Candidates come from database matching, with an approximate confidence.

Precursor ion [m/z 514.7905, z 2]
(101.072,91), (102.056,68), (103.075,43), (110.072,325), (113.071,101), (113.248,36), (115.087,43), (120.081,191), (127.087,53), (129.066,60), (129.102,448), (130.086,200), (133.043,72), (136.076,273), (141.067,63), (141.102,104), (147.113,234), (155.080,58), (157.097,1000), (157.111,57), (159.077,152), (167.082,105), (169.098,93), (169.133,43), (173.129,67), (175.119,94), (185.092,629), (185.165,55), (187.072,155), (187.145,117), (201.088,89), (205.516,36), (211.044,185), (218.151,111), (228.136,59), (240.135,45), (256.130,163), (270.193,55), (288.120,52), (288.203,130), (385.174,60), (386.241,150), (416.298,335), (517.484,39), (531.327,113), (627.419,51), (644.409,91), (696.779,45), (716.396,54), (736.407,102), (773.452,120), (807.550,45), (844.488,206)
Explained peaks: 157.097 (a2), 185.092 (b2), 129.102 (y1-H2O), 416.298 (y3), 147.113 (y1), 844.488 (y7), 130.086 (y1-NH3), 256.130 (b3), 773.452 (y6), 531.327 (y4), 167.082 (b2-H2O), 644.409 (y5), 201.088 (internal AE), 102.056 (immonium E), 385.174 (b4), 228.136 (a3), 270.193 (internal IR)
Call: [Delta:H(2)C(2)]-SAAEIDIRK - highly likely, 85%
Monoisotopic mass: 1027.5662 Da; Precursor mass error: +0.2 ppm; Intensity explained: 54%; Backbone bonds with an ion: 6 of 8; Species: Cupriavidus necator; Order not shown by the fragments: S1-A2, I7-R8

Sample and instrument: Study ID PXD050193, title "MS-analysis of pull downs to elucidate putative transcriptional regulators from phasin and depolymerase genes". Taxonomy: Cupriavidus necator H16. Sample details: strain: Re2058/pCB113 (derived from H16); material: promoter pull-down eluate from crude protein extract; medium: mineral salts medium with canola oil and urea; treatment: promoter DNA pull-down. Proteins were cut into peptides with trypsin. Acquired on Q Exactive HF. Charge deconvolution was applied to those fragments whose charge was readable.